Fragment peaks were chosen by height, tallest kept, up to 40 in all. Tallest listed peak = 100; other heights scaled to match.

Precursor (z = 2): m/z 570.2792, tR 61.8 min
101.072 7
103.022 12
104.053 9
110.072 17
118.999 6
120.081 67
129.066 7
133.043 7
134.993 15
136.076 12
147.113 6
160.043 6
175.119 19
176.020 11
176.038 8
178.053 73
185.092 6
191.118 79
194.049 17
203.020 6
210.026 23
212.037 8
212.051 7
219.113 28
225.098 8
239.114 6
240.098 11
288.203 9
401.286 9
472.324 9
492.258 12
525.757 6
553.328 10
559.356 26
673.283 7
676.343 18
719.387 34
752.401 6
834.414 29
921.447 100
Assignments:
| m/z | ion |
|---|---|
| 120.08 | imm(F) |
| 133.04 | imm(C(cam)) |
| 175.12 | y1 |
| 191.12 | a2 |
| 219.11 | b2 |
| 288.20 | y2 |
| 401.29 | y3 |
| 472.32 | y4 |
| 525.76 | y9-H2O++ |
| 559.36 | y5 |
| 719.39 | y6 |
| 834.41 | y7 |
| 921.45 | y8 |
Match: AFSDC[Carbamidomethyl]SALIR
How sure: 0.99
Modified residues: carbamidomethylation on C5 | Molecular formula: C48H78N14O16S | Explained intensity: 56% | Backbone bonds with an ion: 8 of 9 | Source protein: Zinc finger and SCAN domain-containing protein 22 (ZSCAN22, P10073) | Organism: Homo sapiens | Precursor neutral mass: 1138.544 Da

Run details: Organism(s): Homo sapiens. Enzymatic digestion was performed using trypsin. Fragment ions were generated by HCD.